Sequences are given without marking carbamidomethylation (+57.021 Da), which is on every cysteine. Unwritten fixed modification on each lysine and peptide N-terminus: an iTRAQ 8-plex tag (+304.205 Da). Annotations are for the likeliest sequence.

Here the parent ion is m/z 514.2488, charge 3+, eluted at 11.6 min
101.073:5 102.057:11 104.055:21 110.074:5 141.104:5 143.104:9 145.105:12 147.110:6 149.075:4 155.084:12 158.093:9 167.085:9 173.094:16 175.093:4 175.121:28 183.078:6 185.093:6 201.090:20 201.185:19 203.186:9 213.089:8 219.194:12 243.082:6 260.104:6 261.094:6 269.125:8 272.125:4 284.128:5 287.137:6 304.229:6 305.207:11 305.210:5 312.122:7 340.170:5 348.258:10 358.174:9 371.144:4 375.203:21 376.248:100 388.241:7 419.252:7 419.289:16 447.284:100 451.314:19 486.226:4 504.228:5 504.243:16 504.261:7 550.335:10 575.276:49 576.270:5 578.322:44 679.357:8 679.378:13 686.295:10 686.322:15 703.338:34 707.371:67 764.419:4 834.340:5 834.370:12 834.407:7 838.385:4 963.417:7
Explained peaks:
mz,ion
376.248,b1
447.284,b2
707.371,b4
575.276,y5
578.322,b3
703.338,y6
175.121,y1
104.055,imm(M)
375.203,y3
419.289,a2
504.243,y4
686.322,y6-NH3
679.378,a4
834.370,y7
348.258,a1
550.335,a3
358.174,y3-NH3
158.093,y1-NH3
963.417,y8
287.137,y2-NH3
260.104,int. MQ
305.210,whole tag
272.125,int. AEA
486.226,y4-H2O
Candidate peptides:
* AAMEMQAEAER (confidence 99%)
Elemental formula: C55[13C]7H105N18[15N]O22S2
Theoretical neutral mass: 1539.7328 Da
Explained intensity: 65%
Cleavages seen: 9 of 10
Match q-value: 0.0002
Neutral mass: 1539.725 Da
Stretches of unproven order: A9-E10

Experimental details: The sample analysed here came from Arachis hypogaea. Experimental condition: run type: fraction series; material: shell; extract: high-pH reversed-phase peptide fraction; itraq channels: mixed treatment conditions. Peptides were produced with trypsin as the protease. Instrument of acquisition: TripleTOF 5600.